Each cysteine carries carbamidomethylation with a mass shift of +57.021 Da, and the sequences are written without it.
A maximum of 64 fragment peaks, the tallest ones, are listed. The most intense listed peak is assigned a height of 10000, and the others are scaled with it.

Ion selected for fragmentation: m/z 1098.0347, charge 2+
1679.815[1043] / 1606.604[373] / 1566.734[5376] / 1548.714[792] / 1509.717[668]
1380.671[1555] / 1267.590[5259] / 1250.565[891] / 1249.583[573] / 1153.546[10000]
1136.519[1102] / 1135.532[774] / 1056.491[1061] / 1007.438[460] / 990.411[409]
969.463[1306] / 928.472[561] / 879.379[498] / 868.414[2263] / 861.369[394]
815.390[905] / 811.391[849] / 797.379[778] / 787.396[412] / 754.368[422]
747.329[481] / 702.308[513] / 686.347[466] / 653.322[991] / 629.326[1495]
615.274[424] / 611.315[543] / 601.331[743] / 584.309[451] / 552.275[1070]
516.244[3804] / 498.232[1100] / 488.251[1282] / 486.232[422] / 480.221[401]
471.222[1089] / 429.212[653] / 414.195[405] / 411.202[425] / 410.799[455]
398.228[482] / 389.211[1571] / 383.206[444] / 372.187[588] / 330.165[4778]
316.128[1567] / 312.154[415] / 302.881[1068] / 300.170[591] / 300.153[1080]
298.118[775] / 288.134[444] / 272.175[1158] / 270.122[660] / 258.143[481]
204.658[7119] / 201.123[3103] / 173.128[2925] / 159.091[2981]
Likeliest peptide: SLEWIGEINPSTGGTTYNQK
Confidence: high, 99%
Molecular formula: C96H147N25O34; Precursor mass error: +0.3 ppm; Backbone bonds with an ion: 16 of 19; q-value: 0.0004; Source protein: Immunoglobulin heavy variable V1-42 (Ighv1-42, A0A0A6YY38); Residues: 63-82; Taxon: Mus musculus; Residues the ladder does not order: S1-L2, N18-K20
Peaks accounted for: imm(W) 159.091 | a2 173.128 | b2 201.123 | y2-NH3 258.143 | WI-CO internal 272.175 | EW-CO internal 288.134 | EW-H2O internal 298.118 | IGE internal 300.153 | WI internal 300.170 | b3-H2O 312.154 | EW internal 316.128 | b3 330.165 | y3-NH3 372.187 | y3 389.211 | LEW-H2O internal 411.202 | GEIN internal 414.195 | LEW internal 429.212 | EWIG internal 486.232 | a4 488.251 | b4-H2O 498.232 | b4 516.244 | y4 552.275 | a5 601.331 | b5-H2O 611.315 | b5 629.326 | y5 653.322 | b6 686.347 | y6 754.368 | a7 787.396 | b7-H2O 797.379 | y7 811.391 | b7 815.390 | y8 868.414 | b8 928.472 | y9 969.463 | y10 1056.491 | y11-H2O 1135.532 | y11-NH3 1136.519 | y11 1153.546 | y12-H2O 1249.583 | y12-NH3 1250.565 | y12 1267.590 | y13 1380.671 | y14 1509.717 | y15-H2O 1548.714 | y15 1566.734 | y16 1679.815

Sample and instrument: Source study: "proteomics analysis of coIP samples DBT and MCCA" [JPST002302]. organism=Mus musculus. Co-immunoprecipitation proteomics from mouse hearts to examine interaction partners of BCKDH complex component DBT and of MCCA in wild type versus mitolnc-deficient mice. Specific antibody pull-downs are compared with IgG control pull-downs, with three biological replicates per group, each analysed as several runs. Experimental condition: genotype: wild type; treatment: IgG control pull-down. The protease here was trypsin. Instrument used: Q Exactive. Fragmentation used: HCD.